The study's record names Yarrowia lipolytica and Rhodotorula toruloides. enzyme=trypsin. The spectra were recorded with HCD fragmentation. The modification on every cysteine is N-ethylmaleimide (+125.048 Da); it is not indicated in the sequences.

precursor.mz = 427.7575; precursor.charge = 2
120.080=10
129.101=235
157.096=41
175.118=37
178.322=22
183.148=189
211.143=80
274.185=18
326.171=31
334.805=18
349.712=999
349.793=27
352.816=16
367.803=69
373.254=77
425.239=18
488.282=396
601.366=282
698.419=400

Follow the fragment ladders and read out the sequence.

Converting the precursor at m/z 427.7575 (2+) to neutral mass gives 853.500 Da.

The y ions, taken from the C-terminus, build up from water plus a proton (19.018):
y1 175.118: +156.100 = R
y2 274.185: +99.067 = V
y3 373.254: +99.069 = V
y4 488.282: +115.028 = D
y5 601.366: +113.084 = L/I
y6 698.419: +97.053 = P
Remaining mass between the last y ion and MH+: 156.09 = a gap consistent with R, or G + V

Reading, N- to C-terminus: (156.09 Da)PLDVVR (unresolved stretches are given as masses). L = Leu or Ile.

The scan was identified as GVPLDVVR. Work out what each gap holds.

156.09: GV, 156.090 by calculation
Whole peptide: calculated 853.502 Da, measured 853.500.

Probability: 99%
Peak labels:
- 129.101: a2
- 157.096: b2
- 175.118: y1
- 183.148: internal-PL-CO
- 211.143: internal-PL
- 274.185: y2
- 326.171: internal-PLD
- 349.712: y6++
- 373.254: y3
- 425.239: internal-VPLD
- 488.282: y4
- 601.366: y5
- 698.419: y6